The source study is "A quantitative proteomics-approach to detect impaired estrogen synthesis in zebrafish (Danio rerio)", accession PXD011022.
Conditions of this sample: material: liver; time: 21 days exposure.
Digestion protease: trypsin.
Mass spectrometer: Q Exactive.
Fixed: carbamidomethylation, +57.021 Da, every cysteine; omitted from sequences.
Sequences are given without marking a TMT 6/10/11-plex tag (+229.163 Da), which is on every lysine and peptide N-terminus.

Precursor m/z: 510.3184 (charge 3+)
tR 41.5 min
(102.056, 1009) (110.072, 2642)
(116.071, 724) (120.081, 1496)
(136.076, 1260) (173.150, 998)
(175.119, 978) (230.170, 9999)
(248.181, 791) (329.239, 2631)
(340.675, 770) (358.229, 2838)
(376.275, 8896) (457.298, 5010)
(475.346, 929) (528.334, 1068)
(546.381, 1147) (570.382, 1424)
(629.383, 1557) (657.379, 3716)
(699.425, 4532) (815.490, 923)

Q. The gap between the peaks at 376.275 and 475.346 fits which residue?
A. The gap amounts to 99.071; the matching residue is valine (V) at residue mass 99.068.

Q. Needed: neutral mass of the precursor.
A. 1527.933 Da, obtained as 3 × (m/z − 1.00728).

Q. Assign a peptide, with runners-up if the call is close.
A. VQLELNQVK (confidence 0.99)

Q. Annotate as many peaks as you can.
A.
- 230.170: whole tag
- 376.275: y1
- 457.298: b2
- 699.425: b4
- 329.239: b1
- 570.382: b3
- 102.056: imm. E
- 475.346: y2